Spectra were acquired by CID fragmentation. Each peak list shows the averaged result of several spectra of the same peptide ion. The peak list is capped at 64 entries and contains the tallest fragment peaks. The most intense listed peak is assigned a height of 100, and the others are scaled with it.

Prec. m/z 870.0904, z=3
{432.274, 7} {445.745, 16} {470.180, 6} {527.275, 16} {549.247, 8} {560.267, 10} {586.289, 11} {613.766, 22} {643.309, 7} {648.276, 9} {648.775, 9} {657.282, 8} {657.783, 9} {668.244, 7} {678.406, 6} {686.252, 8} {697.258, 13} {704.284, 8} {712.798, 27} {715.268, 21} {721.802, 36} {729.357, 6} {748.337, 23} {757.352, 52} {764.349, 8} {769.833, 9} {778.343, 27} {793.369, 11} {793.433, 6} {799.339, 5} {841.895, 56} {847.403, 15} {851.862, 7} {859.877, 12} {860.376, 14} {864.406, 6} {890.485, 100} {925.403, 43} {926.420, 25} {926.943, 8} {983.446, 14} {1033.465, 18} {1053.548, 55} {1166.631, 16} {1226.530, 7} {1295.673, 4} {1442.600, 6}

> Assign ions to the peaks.
890.49 = y8, 1053.55 = y9, 757.35 = b7, 721.80 = b13 2+, 712.80 = b13-H2O 2+, 778.34 = b14 2+, 613.77 = b11 2+, 1166.63 = y10, 527.28 = y9 2+, 445.75 = y8 2+, 860.38 = b15 2+ 13C, 983.45 = b9, 859.88 = b15 2+, 586.29 = b5, 560.27 = internal PDFVT, 648.78 = b12-NH3 2+, 769.83 = b14-NH3 2+, 648.28 = b12-H2O 2+, 657.78 = b12 2+ 13C, 686.25 = internal PENESE, 549.25 = b10 2+, 657.28 = b12 2+, 432.27 = y4, 1226.53 = b11, 643.31 = b6, 793.43 = y7, 729.36 = a7, 864.41 = p-NH3 3+, 678.41 = y6, 470.18 = internal PENE, 1442.60 = b13, 1295.67 = y11

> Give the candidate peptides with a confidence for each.
AHTYLGNPENESEIYPDFVTIAK
Conf.: 99%
Other candidates: none in contention

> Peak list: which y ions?
y4, y6, y7, y8, y9, y10 and y11.